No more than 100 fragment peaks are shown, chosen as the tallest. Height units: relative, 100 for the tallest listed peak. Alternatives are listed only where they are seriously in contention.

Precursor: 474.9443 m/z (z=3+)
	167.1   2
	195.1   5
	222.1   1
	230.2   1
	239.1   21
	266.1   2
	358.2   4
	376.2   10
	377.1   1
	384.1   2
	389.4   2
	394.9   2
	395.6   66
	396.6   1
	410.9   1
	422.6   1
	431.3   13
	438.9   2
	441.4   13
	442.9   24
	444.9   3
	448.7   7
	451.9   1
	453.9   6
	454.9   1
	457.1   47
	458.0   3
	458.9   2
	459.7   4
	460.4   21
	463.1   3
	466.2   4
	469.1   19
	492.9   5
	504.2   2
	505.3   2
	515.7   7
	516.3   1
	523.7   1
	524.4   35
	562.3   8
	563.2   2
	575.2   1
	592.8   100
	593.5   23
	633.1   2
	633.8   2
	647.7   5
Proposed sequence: THHQK(+229.16)GEK(+229.16) (very strong, 99%)
Modified residues: a TMT 6/10/11-plex tag on K5 and a TMT 6/10/11-plex tag on K8
Molecular formula: C56[13C]8H105N17[15N]2O17
Calculated monoisotopic mass: 1421.8145 Da
Error: -2.4 ppm
Intensity explained: 63%
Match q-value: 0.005
Precursor neutral mass: 1421.811 Da
What each peak is:
m/z 239.1: b2
m/z 376.2: y1 or b3
m/z 395.6: y6+++
m/z 431.3: b5++
m/z 441.4: y7+++
m/z 459.7: b6++
m/z 460.4: y4++
m/z 469.1: precursor-H2O+++
m/z 524.4: y5++ or b7++
m/z 562.3: y3
m/z 563.2: y3 M+1
m/z 592.8: y6++

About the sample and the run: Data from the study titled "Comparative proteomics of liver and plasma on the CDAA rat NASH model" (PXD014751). The sample material stems from Rattus norvegicus. The proteins had been digested by trypsin. MS/MS on Orbitrap Fusion Lumos, fragmentation by CID. The fragment scans are low resolution (about ±0.5 m/z).